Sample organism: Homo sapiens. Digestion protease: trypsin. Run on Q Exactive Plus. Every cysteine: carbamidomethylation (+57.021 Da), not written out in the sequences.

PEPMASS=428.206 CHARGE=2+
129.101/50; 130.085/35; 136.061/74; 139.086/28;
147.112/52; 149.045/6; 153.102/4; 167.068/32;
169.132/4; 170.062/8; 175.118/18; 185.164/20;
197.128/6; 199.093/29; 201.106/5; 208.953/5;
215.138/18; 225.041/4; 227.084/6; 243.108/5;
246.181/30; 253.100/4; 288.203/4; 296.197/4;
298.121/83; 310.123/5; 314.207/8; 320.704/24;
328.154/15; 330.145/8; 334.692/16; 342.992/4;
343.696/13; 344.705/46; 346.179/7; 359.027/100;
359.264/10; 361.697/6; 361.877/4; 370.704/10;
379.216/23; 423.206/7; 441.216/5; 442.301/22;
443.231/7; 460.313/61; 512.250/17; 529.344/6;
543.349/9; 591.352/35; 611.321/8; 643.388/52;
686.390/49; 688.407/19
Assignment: S(ph)PMTLVK (99%)
Elemental formula: C34H63N8O13PS | Calculated mass: 854.3973 Da | Matched intensity: 46% | Bond coverage: 6 of 6 | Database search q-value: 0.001 | Observed mass: 854.397 Da
Fragment ions:
y1-H2O 129.101
y1-NH3 130.085
y1 147.112
y2 246.181
internal TLV-H2O 296.197
b3-H3PO4 298.121
internal TLV 314.207
internal PMT 330.145
y6^2 344.705
internal MTL 346.179
y3 359.264
prec-H3PO4^2 379.216
y4-H2O 442.301
internal PMTL 443.231
y4 460.313
b5-H3PO4 512.250
y5 591.352
b6-H3PO4 611.321
y6 688.407